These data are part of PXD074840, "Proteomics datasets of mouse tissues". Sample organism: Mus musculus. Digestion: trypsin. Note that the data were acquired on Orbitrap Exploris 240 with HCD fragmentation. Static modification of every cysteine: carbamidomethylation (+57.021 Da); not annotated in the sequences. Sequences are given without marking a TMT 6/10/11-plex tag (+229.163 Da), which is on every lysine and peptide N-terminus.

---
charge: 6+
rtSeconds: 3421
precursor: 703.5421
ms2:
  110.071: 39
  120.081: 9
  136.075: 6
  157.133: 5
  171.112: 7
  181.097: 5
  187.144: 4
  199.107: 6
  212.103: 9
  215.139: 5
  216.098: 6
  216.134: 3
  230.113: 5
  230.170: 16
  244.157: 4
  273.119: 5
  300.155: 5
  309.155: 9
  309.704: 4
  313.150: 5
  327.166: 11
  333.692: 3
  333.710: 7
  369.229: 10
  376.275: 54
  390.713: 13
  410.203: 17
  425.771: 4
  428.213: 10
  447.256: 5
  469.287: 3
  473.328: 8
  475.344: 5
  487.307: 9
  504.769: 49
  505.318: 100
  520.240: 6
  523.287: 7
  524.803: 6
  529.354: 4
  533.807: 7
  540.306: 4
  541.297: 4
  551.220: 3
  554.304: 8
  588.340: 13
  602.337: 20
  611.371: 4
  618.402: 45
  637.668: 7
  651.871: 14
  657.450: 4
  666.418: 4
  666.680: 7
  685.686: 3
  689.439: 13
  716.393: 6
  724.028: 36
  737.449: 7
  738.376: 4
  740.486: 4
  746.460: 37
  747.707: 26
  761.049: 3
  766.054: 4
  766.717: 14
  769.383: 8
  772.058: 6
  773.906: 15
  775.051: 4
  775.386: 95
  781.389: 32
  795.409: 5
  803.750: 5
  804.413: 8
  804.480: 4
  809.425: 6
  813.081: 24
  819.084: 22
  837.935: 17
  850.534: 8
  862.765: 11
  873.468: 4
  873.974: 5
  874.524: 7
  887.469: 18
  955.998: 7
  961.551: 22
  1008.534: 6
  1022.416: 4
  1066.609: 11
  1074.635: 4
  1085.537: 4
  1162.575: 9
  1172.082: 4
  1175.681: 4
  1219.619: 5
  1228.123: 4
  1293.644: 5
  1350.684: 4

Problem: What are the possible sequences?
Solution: VISHAISEHVEDAGVHSGDATLM(ox)LPTQTISQGAIEK
Est. probability: 0.90
Other candidates: n/a

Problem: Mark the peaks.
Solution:
* 110.071 = H immonium
* 171.112 = internal PT-CO
* 181.097 = internal PT-H2O
* 187.144 = internal TL-CO
* 199.107 = internal PT
* 212.103 = internal TQ-H2O
* 215.139 = internal TL
* 216.098 = internal SQ
* 230.113 = internal TQ
* 230.170 = cleaved tag
* 244.157 = y2-H2O++
* 273.119 = internal SQG
* 309.155 = internal PTQ-H2O
* 309.704 = y3++
* 327.166 = internal PTQ
* 333.710 = b4++
* 369.229 = b5++
* 376.275 = y1
* 425.771 = b6++
* 428.213 = internal PTQT
* 469.287 = b7++
* 487.307 = y2-H2O
* 505.318 = y2
* 524.803 = b8-H2O++
* 529.354 = b3
* 533.807 = b8++
* 541.297 = internal PTQTI
* 588.340 = y9++
* 602.337 = b9++
* 618.402 = y3
* 637.668 = b16+++
* 651.871 = b10++
* 666.418 = b4
* 666.680 = b17+++
* 685.686 = b18+++
* 689.439 = y4
* 716.393 = b11++
* 724.028 = b19+++
* 737.449 = b5
* 746.460 = y5
* 747.707 = b20+++
* 773.906 = b12++
* 781.389 = b21+++
* 809.425 = b13++
* 819.084 = b22+++
* 837.935 = b14++
* 850.534 = b6
* 874.524 = y6
* 887.469 = b15++
* 955.998 = b16++
* 961.551 = y7
* 1066.609 = b8
* 1074.635 = y8
* 1085.537 = b19++
* 1162.575 = b21-H2O++
* 1175.681 = y9
* 1228.123 = b22++

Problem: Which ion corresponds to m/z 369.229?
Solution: m/z 369.229 is labelled b5++, which refers to the first 5 residues (VISHA), charge 2+.

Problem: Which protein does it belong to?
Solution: Carbamoyl-phosphate synthase [ammonia], mitochondrial (Cps1, Q8C196), residues 1187 to 1222.

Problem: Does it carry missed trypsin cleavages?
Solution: Zero.

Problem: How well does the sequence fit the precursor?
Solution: That is an error of +4.8 ppm, since the calculated m/z is 703.5387.